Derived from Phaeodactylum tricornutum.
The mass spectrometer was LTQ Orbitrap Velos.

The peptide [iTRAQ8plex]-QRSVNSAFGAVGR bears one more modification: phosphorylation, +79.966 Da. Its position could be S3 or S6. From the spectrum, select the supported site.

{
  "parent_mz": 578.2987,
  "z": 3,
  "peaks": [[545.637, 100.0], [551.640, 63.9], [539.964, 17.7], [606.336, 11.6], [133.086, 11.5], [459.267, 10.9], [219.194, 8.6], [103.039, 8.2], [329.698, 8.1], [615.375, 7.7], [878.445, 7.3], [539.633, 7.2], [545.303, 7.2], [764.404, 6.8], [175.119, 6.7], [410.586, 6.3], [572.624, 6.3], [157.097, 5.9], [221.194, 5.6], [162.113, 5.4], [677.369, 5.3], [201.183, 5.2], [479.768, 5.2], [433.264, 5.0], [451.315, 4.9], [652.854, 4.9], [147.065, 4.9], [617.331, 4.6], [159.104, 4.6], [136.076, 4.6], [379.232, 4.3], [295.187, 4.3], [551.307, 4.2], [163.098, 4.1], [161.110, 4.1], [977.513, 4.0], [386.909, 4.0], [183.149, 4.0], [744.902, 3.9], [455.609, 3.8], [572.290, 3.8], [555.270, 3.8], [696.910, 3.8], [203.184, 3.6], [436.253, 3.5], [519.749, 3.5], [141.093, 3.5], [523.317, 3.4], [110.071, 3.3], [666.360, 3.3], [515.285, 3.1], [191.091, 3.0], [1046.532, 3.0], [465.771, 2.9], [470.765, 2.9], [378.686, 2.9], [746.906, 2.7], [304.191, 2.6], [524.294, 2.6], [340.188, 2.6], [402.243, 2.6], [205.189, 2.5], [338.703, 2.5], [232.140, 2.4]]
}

S3 bears the modification, and the peptide is [iTRAQ8plex]-QRS[Phospho]VNSAFGAVGR. Putting the modification on S3 matches y8 at 764.404, y9 at 878.445 and y10 at 977.513; putting it on S6 does not.

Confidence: almost certain, 99%
Peak labels: y1 at 175.119, y2 at 232.140, y4 at 402.243, y5 at 459.267, y6 at 606.336, y7 at 677.369, y8 at 764.404, y9 at 878.445, y10 at 977.513, b1 at 433.264, b2++ at 295.187, b3++ at 378.686, y11-H3PO4 at 1046.532, b3-H3PO4++ at 329.698, b4-H3PO4++ at 379.232, b5-H3PO4++ at 436.253, b6-H3PO4++ at 479.768, b6-H2O++ at 519.749, b7-H3PO4++ at 515.285, b7-H2O++ at 555.270, b9-H3PO4++ at 617.331, b10-H3PO4++ at 652.854, precursor-H3PO4+++ at 545.637, precursor-H2O+++ at 572.290, precursor-NH3+++ at 572.624, internal-VG at 157.097